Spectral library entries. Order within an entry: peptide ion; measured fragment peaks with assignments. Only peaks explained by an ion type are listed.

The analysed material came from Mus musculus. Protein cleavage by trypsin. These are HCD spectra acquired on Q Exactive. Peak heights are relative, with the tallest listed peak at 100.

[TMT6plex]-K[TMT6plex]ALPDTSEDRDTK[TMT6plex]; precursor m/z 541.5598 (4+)
975.499	7.0 = y6-NH3
696.844	19.5 = y10 2+
658.464	7.9 = b2
592.352	12.0 = y3
590.804	28.3 = y8 2+
587.427	11.2 = b1
492.319	37.7 = b5 2+
477.324	20.3 = y2
432.244	22.1 = y5 2+
386.278	26.6 = b3 2+
376.276	40.1 = y1
374.729	28.3 = y4 2+
329.736	51.9 = b2 2+
294.217	27.1 = b1 2+
230.170	100.0 = whole tag
102.056	7.4 = Imm-E
ID confidence: almost certain, 99%

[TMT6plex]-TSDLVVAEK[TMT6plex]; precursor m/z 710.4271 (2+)
915.538	5.8 = b7
887.577	11.2 = y6
844.499	13.9 = b6
774.494	7.2 = y5
745.431	21.3 = b5
675.425	18.8 = y4
646.362	24.7 = b4
576.356	21.6 = y3
533.278	58.1 = b3
505.319	13.9 = y2
418.250	6.0 = b2
376.276	38.4 = y1
331.218	15.2 = b1
303.222	7.2 = a1
230.171	100.0 = whole tag
102.056	5.2 = Imm-E
ID confidence: almost certain, 99%

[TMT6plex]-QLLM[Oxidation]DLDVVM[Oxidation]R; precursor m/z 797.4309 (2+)
1109.641	15.4 = b8-CH4SO
1074.573	7.6 = b7
1010.573	36.8 = b7-CH4SO
895.547	4.3 = b6-CH4SO
846.462	5.6 = b5
799.430	4.9 = y7-CH4SO
782.461	34.5 = b5-CH4SO
765.432	13.8 = precursor-CH4SO 2+
684.407	38.5 = y6-CH4SO
667.432	7.6 = b4-CH4SO
584.398	33.1 = b3
556.402	8.0 = a3
520.292	7.4 = y4
471.314	44.1 = b2
456.293	93.2 = y4-CH4SO
443.318	13.3 = a2
358.229	77.0 = b1
357.225	5.6 = y3-CH4SO
330.234	34.8 = a1
258.156	5.6 = y2-CH4SO
230.170	100.0 = whole tag
175.119	53.0 = y1
158.093	12.7 = y1-NH3
157.109	4.2 = y1-H2O
112.087	5.3 = Imm-R-NH3
ID confidence: almost certain, 99%